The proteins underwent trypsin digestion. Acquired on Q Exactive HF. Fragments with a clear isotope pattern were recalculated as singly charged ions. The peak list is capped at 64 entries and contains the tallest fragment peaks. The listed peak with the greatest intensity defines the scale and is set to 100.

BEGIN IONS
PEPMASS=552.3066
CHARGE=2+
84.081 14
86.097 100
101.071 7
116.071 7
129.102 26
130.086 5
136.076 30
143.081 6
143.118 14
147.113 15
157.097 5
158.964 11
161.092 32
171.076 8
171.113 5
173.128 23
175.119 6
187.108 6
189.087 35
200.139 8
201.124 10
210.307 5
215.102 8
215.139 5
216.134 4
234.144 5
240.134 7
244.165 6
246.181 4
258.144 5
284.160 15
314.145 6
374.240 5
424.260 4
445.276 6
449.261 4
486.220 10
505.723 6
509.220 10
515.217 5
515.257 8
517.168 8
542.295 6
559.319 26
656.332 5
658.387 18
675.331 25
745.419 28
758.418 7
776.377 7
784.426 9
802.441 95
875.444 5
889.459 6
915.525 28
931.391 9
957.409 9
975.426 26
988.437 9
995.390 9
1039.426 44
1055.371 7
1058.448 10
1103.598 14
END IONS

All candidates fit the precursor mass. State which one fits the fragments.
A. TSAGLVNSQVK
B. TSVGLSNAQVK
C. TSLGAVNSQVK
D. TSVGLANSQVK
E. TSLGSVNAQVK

It's E: TSLGSVNAQVK.

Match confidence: confident
Marked peaks: 86.097 is immonium L/I | 802.441 is y8+ | 189.087 is b2+ | 161.092 is a2+ | 915.525 is y9+ | 745.419 is y7+ | 129.102 is y1-H2O+ | 559.319 is y5+ | 173.128 is internal-SL-CO | 658.387 is y6+ | 284.160 is b3-H2O+ | 147.113 is y1+ | 84.081 is immonium K-NH3 | 143.118 is internal-LG-CO | 1103.598 is p+ | 201.124 is internal-SL | 784.426 is y8-H2O+ | 171.076 is b2-H2O+ | 101.071 is immonium Q | 240.134 is internal-SLG-H2O | 187.108 is internal-SV | 445.276 is y4+ | 314.145 is internal-NAQ | 542.295 is y5-NH3+ | 171.113 is internal-LG | 374.240 is y3+ | 258.144 is internal-SLG | 130.086 is y1-NH3+ | 246.181 is y2+ | 449.261 is y9-H2O++